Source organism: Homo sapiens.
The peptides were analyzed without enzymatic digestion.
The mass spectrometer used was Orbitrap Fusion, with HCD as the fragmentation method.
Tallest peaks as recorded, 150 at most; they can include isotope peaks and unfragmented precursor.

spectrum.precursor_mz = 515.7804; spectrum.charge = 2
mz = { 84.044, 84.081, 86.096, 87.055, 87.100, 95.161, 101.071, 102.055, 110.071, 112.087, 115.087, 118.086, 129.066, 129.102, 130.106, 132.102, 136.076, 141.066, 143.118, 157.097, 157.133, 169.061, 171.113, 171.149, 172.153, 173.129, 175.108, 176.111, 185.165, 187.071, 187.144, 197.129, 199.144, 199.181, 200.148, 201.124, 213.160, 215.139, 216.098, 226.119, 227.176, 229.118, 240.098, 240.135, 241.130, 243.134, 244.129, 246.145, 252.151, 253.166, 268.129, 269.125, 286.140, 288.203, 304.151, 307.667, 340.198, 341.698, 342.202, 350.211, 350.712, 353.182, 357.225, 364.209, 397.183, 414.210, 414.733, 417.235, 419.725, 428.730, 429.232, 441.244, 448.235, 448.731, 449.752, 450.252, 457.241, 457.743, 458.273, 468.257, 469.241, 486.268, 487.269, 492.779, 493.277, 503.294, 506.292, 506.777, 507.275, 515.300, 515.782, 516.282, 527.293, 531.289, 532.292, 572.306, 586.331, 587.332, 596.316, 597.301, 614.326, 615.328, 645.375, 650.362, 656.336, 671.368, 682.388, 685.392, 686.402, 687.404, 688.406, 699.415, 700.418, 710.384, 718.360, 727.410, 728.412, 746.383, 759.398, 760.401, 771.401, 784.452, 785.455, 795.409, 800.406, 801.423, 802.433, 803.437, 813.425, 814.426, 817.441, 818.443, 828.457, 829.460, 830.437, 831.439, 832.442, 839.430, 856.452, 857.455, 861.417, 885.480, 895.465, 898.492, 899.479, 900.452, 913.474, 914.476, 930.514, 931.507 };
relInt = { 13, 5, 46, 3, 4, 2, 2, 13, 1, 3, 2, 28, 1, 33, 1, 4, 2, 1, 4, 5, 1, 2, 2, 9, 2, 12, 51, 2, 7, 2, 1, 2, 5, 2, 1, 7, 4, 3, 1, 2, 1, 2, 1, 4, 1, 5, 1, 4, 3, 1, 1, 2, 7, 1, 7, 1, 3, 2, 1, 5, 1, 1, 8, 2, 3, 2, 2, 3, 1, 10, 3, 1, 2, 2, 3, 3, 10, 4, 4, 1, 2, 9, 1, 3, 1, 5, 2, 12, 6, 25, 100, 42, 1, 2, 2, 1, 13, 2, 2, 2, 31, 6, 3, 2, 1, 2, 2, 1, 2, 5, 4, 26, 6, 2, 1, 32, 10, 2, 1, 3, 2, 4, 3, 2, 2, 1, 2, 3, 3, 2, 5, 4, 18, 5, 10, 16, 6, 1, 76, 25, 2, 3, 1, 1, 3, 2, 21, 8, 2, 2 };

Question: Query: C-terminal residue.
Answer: Valine, written V.

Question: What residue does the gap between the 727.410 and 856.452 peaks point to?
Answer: A difference of 129.042 is observed; it matches glutamate (E), residue mass 129.043.

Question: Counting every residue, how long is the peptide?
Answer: Residue count: 9.

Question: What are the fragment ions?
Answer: 515.78 precursor++, 856.45 b7, 175.11 y2, 86.10 imm L/I, 516.28 precursor++ isotope, 727.41 b6, 614.33 b5, 118.09 y1, 699.42 a6, 857.46 b7 isotope, 913.47 b8, 828.46 a7, 102.06 imm E, 84.04 imm E-H2O, 586.33 a5, 173.13 a2, 506.78 precursor-H2O++, 728.41 b6 isotope, 457.24 b8++, 830.44 y7, 428.73 b7++, 486.27 b4, 914.48 b8 isotope, 357.23 b3, 286.14 y3-H2O, 304.15 y3, 201.12 b2, 615.33 b5 isotope, 700.42 a6 isotope, 507.28 precursor-H2O++ isotope, 829.46 a7 isotope, 157.10 y2-H2O, 243.13 internal LE, 458.27 a4, 457.74 b8++ isotope, 87.10 imm L/I isotope, 429.23 b7++ isotope, 215.14 internal LE-CO, 417.24 y4, 340.20 b3-NH3, 885.48 a8, 112.09 imm R-NH3, 414.21 internal REQ, 469.24 b4-NH3, 169.06 internal EG-H2O, 101.07 imm Q, 364.21 b6++, 176.11 y2 isotope, 587.33 a5 isotope, 710.38 b6-NH3, 597.30 b5-NH3, 187.07 internal EG, 448.73 b8-NH3++, 448.24 b8-H2O++, 596.32 b5-H2O, 527.29 internal LREQ, 487.27 b4 isotope, 307.67 b5++, 419.73 b7-H2O++, 468.26 b4-H2O, 839.43 b7-NH3, 895.47 b8-H2O

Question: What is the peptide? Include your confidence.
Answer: SLREQLEGV (0.99)

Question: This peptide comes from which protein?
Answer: Coiled-coil domain-containing protein 22 (CCDC22, O60826), residues 336 to 344.

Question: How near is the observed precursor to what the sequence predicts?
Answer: Expected m/z 515.7800; deviation +0.8 ppm.

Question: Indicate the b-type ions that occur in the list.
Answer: b2, b3, b4, b5, b6, b7 and b8.

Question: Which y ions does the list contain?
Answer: y1, y2, y3, y4 and y7.